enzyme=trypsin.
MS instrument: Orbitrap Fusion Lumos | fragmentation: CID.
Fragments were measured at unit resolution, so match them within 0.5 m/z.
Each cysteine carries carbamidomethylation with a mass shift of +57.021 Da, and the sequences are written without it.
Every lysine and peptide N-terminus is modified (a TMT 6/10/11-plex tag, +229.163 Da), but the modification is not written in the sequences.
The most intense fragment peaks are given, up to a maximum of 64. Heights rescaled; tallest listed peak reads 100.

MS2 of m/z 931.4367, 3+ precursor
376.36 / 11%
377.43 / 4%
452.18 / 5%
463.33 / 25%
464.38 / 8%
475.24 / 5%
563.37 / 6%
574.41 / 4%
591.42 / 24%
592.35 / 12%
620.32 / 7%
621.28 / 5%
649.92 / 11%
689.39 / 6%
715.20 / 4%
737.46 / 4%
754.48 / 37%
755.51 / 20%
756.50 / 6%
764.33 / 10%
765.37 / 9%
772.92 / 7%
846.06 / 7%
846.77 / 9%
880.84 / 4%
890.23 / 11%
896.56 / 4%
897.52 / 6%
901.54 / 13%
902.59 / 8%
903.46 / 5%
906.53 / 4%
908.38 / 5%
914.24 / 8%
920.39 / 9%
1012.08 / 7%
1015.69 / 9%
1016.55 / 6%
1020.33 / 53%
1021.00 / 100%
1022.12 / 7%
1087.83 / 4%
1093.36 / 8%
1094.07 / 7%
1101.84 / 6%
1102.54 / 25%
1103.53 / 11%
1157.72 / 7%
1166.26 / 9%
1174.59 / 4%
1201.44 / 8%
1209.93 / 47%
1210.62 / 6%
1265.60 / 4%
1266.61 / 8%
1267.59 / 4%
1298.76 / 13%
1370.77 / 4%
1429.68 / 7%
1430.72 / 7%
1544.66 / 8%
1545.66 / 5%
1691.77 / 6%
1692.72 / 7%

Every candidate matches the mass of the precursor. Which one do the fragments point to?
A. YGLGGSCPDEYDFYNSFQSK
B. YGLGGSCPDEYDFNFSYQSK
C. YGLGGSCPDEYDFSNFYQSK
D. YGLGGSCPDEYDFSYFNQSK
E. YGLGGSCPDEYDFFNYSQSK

C

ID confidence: 0.99
Fragment matches:
m/z 376.36: y1
m/z 463.33: y2
m/z 464.38: y2 M+1
m/z 563.37: b3
m/z 574.41: y3-NH3
m/z 591.42: y3
m/z 592.35: y3 M+1
m/z 620.32: b4
m/z 737.46: y4-NH3
m/z 754.48: y4
m/z 755.51: y4 M+1
m/z 764.33: y10^2+ or b6
m/z 846.06: b13^2+
m/z 901.54: y5
m/z 902.59: y5 M+1
m/z 906.53: b7-H2O
m/z 1015.69: y6
m/z 1016.55: y6 M+1
m/z 1020.33: b16^2+
m/z 1102.54: y7
m/z 1103.53: y7 M+1
m/z 1265.60: b10